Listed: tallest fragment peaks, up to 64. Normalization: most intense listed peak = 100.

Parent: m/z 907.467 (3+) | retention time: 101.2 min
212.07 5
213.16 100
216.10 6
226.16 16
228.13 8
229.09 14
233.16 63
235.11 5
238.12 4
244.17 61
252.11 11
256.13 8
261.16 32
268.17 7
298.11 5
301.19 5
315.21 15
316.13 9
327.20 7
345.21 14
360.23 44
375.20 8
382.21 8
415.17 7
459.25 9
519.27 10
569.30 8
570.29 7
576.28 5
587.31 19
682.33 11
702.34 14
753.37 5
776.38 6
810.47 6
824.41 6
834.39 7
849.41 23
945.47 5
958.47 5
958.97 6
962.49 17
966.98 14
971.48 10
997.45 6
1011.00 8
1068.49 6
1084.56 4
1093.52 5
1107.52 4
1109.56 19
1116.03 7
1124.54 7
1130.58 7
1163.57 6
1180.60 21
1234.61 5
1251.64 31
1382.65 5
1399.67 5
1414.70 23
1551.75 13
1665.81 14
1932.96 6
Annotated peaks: 213.16 [b2]; 216.10 [internal NT]; 226.16 [y2-H2O]; 228.13 [internal IN]; 229.09 [internal NN]; 233.16 [internal IF-CO]; 235.11 [internal YA]; 238.12 [internal SPA-H2O]; 244.17 [y2]; 252.11 [internal NH]; 256.13 [internal SPA]; 261.16 [internal IF]; 268.17 [internal PAV]; 298.11 [internal NNS-H2O]; 316.13 [internal NNS]; 327.20 [y3-H2O]; 345.21 [y3]; 360.23 [b3]; 375.20 [internal FIN]; 382.21 [internal PAVN]; 415.17 [internal NHY]; 459.25 [y4]; 519.27 [internal PAVNH]; 569.30 [y5-H2O]; 570.29 [y5-NH3]; 587.31 [y5]; 682.33 [internal PAVNHY]; 702.34 [y6]; 776.38 [y13^2]; 824.41 [y14-H2O^2]; 849.41 [y7]; 945.47 [y8-NH3]; 958.47 [y17-NH3^2]; 958.97 [y17-NH3^2 13C]; 962.49 [y8]; 966.98 [y17^2]; 1109.56 [y9]; 1116.03 [y20-NH3^2]; 1124.54 [y20^2]; 1163.57 [y10-NH3]; 1180.60 [y10]; 1234.61 [y11-NH3]; 1251.64 [y11]; 1414.70 [y12]; 1551.75 [y13]; 1665.81 [y14]; 1932.96 [y17]
Hits:
* VIFINNSPAVNHYAAFLFDQNTPK: high, 99%
Share of listed intensity explained: 87% | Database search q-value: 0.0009 | Residues whose order the peaks leave open: V1-I2, N5-S7, P8-V10, P23-K24

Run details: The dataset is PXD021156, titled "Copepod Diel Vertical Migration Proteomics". Recorded for this sample: organism: Pleuromamma xiphias; material: whole body (single copepod); setting: open ocean, subtropical Atlantic, plankton tow. Digest: trypsin. Fragment spectra were generated by HCD and measured on Q Exactive.